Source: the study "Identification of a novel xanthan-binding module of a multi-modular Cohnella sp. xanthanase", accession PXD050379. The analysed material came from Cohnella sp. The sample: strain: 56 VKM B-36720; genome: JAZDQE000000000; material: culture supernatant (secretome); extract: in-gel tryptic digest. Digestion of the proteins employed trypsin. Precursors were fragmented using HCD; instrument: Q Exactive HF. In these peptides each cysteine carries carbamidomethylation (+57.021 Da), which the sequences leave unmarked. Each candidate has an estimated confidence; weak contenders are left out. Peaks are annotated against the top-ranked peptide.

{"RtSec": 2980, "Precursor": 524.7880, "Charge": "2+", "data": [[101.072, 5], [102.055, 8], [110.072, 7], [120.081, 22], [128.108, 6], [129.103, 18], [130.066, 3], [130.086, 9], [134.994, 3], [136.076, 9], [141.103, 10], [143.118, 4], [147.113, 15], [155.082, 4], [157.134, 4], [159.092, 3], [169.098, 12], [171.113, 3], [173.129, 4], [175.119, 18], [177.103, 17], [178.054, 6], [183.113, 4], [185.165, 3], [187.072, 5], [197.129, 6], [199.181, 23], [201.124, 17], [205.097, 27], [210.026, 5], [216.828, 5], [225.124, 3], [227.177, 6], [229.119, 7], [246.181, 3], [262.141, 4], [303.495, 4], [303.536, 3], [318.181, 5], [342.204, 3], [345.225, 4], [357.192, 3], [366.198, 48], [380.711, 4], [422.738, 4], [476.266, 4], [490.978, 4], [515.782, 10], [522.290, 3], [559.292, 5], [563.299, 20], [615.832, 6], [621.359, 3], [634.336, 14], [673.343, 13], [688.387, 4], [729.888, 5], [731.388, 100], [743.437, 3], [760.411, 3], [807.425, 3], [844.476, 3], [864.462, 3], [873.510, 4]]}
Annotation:
120.081: immonium F
141.103: int. PA-28
143.118: int. VA-28
169.098: int. PA
171.113: int. VA
175.119: y1
177.103: a2
205.097: b2
318.181: b3
345.225: y3
357.192: y7-18(2+)
366.198: y7(2+)
422.738: y8(2+)
476.266: y4
515.782: prec-18(2+)
563.299: y5
634.336: y6
731.388: y7
844.476: y8
Likeliest peptide: GFIPASMVAR
Confidence in the match: 99%
Mods: none
Calculated mass: 1047.5535 Da
Precursor error: +7.5 ppm
Intensity explained: 55%
Bond coverage: 7 of 9
Observed mass: 1047.561 Da
Order not shown by the fragments: G1-F2, V8-A9